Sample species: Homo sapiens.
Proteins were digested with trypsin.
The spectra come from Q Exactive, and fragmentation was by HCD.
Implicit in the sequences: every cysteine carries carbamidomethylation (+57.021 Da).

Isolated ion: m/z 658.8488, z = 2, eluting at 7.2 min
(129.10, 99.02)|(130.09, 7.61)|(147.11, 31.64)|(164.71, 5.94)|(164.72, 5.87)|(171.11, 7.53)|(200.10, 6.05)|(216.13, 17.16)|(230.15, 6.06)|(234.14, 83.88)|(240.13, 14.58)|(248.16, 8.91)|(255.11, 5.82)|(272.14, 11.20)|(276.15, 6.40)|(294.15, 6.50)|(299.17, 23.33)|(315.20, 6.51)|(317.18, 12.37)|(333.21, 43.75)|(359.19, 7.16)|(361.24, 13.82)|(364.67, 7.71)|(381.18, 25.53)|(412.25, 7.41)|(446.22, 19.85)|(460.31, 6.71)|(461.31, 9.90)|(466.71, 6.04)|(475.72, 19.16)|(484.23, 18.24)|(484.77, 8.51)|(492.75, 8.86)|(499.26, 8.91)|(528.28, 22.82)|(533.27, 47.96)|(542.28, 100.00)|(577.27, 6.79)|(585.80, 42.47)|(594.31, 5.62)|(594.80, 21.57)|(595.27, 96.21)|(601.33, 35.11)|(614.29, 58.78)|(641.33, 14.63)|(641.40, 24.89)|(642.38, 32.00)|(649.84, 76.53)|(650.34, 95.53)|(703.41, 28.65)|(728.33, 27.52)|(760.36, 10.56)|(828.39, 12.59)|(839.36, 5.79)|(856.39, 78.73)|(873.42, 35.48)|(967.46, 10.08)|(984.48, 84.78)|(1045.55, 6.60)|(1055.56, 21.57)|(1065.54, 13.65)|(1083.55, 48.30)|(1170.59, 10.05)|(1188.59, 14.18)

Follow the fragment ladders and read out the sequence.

Given a precursor m/z of 658.8488 and a charge of 2+, the neutral mass equals 1315.683 Da.

Beginning at water plus a proton (19.018), read the y ions from the C-terminus:
y1 147.11: +128.09 = K
y2 234.14: +87.03 = S
y3 333.21: +99.07 = V
y4 461.31: +128.10 = K
y6 703.41: +242.10 = a gap that fits N + Q (order open)
y? 1045.55: +342.14 = a gap, not read here
MH+ exceeds the last y ion by 271.14, corresponding to a gap that fits D + R (order open)

b ions, from the N-terminus, starting at a proton (1.007):
b2 272.14: +271.13 = a gap that fits D + R (order open)
b4 499.26: +227.12 = a gap that fits A + R, or L/I + N, or Q + V (order open)
b5 614.29: +115.03 = D
b6 728.33: +114.04 = N
b7 856.39: +128.06 = Q
b8 984.48: +128.09 = K
b9 1083.55: +99.07 = V
b10 1170.59: +87.04 = S
Last b ion to whole peptide (MH+, less water): 128.09 = K

From these steps alone: (271.13 Da)(227.12 Da)DNQKVSK.

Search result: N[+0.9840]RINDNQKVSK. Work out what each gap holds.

271.13: N[+0.9840]R, 271.128 by calculation
227.12: IN, 227.127 by calculation
Total: 1315.684 Da calculated, 1315.683 Da from the precursor.

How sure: confident
Matched peaks:
147.11  y1
234.14  y2
333.21  y3
461.31  y4
703.41  y6
1045.55  y9
601.33  y10²⁺
272.14  b2
499.26  b4
614.29  b5
728.33  b6
364.67  b6²⁺
856.39  b7
984.48  b8
492.75  b8²⁺
1083.55  b9
542.28  b9²⁺
1170.59  b10
585.80  b10²⁺
129.10  y1-H2O
130.09  y1-NH3
216.13  y2-H2O
315.20  y3-H2O
255.11  b2-NH3
839.36  b7-NH3
967.46  b8-NH3
484.23  b8-NH3²⁺
1065.54  b9-H2O
533.27  b9-H2O²⁺
828.39  a7
1055.56  a9
649.84  precursor-H2O²⁺
650.34  precursor-NH3²⁺